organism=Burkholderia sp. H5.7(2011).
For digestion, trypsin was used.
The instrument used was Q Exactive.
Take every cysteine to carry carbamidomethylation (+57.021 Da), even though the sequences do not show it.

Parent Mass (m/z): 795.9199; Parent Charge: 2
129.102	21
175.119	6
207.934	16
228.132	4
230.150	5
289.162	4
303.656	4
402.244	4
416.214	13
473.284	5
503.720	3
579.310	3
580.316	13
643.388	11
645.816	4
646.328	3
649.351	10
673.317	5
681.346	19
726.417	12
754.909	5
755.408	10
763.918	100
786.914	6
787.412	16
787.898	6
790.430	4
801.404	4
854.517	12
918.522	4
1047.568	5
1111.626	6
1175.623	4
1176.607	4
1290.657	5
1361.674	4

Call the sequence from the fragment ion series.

The neutral mass calculated from the precursor m/z 795.9199 and charge 2+ is 1589.825 Da.

Starting from water plus a proton (19.018), the y series reads from the C-terminus:
y1 175.119: +156.101 = R
y2 289.162: +114.043 = N
y3 402.244: +113.082 = L/I
y4 473.284: +71.040 = A
y6 643.388: +170.104 = a gap that could be A + V, or G + L/I
y7 790.430: +147.042 = M(+15.99)
y8 918.522: +128.092 = K
y9 1047.568: +129.046 = E
y10 1175.623: +128.055 = Q
y11 1290.657: +115.034 = D
y12 1361.674: +71.017 = A
From the final y ion to the whole peptide (MH+): 229.16 = a gap that could be K + T

The b ions, taken from the N-terminus, build up from a proton (1.007):
b2 230.150: +229.143 = a gap that could be K + T
b 416.214: +186.064 = a gap that could be W, or A + D, or E + G
b 673.317: +257.103 = a gap that could be A + W, or C(+57.02) + P, or E + Q
b 801.404: +128.087 = K

So far the sequence reads [229.143]ADQEKM(+15.99)[170.104]ALNR, with masses in place of the unread parts. L stands for leucine or isoleucine, which have the same mass.

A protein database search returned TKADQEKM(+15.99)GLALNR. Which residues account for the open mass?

229.143 = TK (calculated 229.143)
170.104 = GL (calculated 170.106)
The whole peptide comes to 1589.820 Da, against 1589.825 measured.

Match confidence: firm
Identified fragments:
y(1): 175.119
y(2): 289.162
y(3): 402.244
y(4): 473.284
y(6): 643.388
y(7): 790.430
y(8): 918.522
y(9): 1047.568
y(10): 1175.623
y(11): 1290.657
y(12): 1361.674
y(12)(2+): 681.346
b(2): 230.150
b(4): 416.214
b(6): 673.317
b(7): 801.404
y(8)-CH4SO: 854.517
y(10)-CH4SO: 1111.626
y(10)-H2O(2+): 579.310
y(12)-CH4SO(2+): 649.351
precursor-CH4SO(2+): 763.918
precursor-H2O(2+): 786.914
precursor-NH3(2+): 787.412